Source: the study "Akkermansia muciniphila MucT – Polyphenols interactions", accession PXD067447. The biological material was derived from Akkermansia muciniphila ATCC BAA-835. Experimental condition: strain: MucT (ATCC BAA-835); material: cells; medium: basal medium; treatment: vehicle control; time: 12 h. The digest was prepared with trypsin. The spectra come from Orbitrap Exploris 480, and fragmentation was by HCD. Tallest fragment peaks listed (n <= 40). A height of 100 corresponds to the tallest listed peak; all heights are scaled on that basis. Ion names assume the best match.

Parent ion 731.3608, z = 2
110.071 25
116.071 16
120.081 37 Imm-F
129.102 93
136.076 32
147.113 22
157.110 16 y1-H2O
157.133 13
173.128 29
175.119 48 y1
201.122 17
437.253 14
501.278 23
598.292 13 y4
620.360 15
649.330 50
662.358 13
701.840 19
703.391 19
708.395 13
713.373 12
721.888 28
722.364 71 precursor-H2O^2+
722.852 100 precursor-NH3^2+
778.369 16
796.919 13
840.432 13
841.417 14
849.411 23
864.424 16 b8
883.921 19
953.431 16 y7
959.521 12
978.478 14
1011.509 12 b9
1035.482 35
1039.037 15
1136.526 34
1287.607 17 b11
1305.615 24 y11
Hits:
1. RPAPSPEEFFER, probability 90%
Chemical formula: C66H96N18O20; Bond coverage: 5 of 11; Protein match: Prepilin-type N-terminal cleavage/methylation domain-containing protein (Amuc_1525, B2ULF9); Protein positions: 330-341; Taxon: Akkermansia muciniphila; Precursor neutral mass: 1460.707 Da